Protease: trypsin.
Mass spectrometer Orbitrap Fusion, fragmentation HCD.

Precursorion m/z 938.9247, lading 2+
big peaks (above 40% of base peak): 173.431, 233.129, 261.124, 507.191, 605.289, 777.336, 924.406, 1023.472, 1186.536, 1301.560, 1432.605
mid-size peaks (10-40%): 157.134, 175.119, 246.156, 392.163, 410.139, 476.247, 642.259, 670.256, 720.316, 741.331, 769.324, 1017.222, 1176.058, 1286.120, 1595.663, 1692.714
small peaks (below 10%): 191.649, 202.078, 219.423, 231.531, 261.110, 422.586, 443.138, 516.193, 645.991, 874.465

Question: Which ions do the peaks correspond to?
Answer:
175.119  y1
246.156  y2
476.247  y4
605.289  y5
720.316  y6
777.336  y7
924.406  y8
1023.472  y9
1186.536  y10
1301.560  y11
1432.605  y12
1595.663  y13
1692.714  y14
157.134  a2
233.129  int PY-CO
261.124  int PY
392.163  int PYM
410.139  int YMD
507.191  int PYMD
670.256  int PYMDY
769.324  int PYMDYV

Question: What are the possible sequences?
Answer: ALPYMDYVFGN(deam)ETEAR (99%)

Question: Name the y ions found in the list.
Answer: y1, y2, y4, y5, y6, y7, y8, y9, y10, y11, y12, y13 and y14.

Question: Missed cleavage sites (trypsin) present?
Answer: None.

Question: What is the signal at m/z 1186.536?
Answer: m/z 1186.536, ion y10, the last 10 residues (YVFGNETEAR), charge 1+.